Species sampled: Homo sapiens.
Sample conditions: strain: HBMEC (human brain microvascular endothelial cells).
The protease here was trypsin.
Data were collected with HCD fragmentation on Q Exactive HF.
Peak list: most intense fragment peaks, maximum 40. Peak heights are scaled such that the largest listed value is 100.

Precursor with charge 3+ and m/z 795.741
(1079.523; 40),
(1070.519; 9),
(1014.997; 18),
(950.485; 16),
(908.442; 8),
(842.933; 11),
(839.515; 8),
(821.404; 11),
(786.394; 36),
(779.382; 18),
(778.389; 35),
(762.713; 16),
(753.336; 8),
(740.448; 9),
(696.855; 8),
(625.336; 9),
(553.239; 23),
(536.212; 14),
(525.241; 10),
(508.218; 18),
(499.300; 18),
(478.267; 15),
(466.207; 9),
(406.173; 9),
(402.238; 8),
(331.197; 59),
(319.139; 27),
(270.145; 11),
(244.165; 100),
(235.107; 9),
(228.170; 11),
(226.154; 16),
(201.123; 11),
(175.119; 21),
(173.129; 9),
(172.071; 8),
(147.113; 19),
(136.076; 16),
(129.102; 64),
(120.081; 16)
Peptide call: VKEESQLPGTGGPEDVLQPVQR with a sodium ion in place of a proton (+21.982 Da) (unlocalised)
Certainty: low, 40%
Peaks accounted for: 175.12 -> y1+ | 228.17 -> b2+ | 402.24 -> y3+ | 499.30 -> y4+ | 740.45 -> y6+ | 762.71 -> y21+++ | 786.39 -> y15++ | 839.52 -> y7+ | 842.93 -> y16++ | 950.49 -> y18++ | 1015.00 -> y19++ | 1070.52 -> y20-H2O++ | 1079.52 -> y20++